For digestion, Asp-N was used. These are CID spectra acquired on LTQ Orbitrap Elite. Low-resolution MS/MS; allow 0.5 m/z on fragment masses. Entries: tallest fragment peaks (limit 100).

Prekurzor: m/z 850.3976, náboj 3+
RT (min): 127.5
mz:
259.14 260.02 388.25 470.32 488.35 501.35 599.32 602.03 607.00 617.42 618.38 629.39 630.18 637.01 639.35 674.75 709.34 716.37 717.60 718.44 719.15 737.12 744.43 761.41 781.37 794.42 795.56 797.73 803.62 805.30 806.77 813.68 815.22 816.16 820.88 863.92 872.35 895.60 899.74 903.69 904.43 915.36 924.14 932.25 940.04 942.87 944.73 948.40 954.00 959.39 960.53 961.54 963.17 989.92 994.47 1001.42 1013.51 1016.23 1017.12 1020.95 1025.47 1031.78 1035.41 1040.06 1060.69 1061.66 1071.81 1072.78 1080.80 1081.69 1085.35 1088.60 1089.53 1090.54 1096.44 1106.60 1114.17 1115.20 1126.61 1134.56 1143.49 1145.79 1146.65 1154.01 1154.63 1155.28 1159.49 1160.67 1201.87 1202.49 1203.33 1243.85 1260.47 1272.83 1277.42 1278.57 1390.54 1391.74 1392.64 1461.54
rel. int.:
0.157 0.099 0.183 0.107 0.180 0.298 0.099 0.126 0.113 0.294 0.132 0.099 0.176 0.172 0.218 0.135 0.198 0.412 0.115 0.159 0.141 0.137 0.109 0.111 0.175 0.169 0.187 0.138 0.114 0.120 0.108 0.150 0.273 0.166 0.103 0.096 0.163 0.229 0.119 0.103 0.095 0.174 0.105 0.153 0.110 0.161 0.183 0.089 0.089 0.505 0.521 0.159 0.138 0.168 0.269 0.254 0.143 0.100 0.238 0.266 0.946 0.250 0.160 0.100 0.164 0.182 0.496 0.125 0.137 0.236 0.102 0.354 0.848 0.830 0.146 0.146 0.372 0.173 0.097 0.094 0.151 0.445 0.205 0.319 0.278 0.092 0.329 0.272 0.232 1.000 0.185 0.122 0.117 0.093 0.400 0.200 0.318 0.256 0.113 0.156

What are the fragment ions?
488.35,y4
599.32,y5-H2O
617.42,y5
618.38,y5 M+1
630.18,b5
637.01,y11(2+)
639.35,b10(2+)
716.37,y6
718.44,y12(2+)
872.35,b7
903.69,y15(2+)
959.39,y8
960.53,y16(2+)
1001.42,b8
1025.47,y17(2+)
1088.60,y9
1089.53,y18(2+)
1096.44,b9-H2O or b18(2+)
1114.17,b9
1115.20,b9 M+1
1145.79,b19(2+)
1154.01,y19(2+)
1159.49,y10
1160.67,y10 M+1
1202.49,b20(2+)
1277.42,b10
1278.57,b10 M+1
1390.54,b11
1391.74,b11 M+1
1461.54,b12

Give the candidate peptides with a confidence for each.
(+42.01)-AEEEENQELYIAENEVEEVIK (99%)

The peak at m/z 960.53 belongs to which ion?
The ion at m/z 960.53 is y16(2+), corresponding to the last 16 residues (NQELYIAENEVEEVIK), charge 2+.

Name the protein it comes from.
Uncharacterized WD repeat-containing protein C25H1.08c (SPAC25H1.08c, O13982), residues 2 to 22.

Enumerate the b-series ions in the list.
b5, b7, b8, b9, b10, b11, b12, b19 and b20.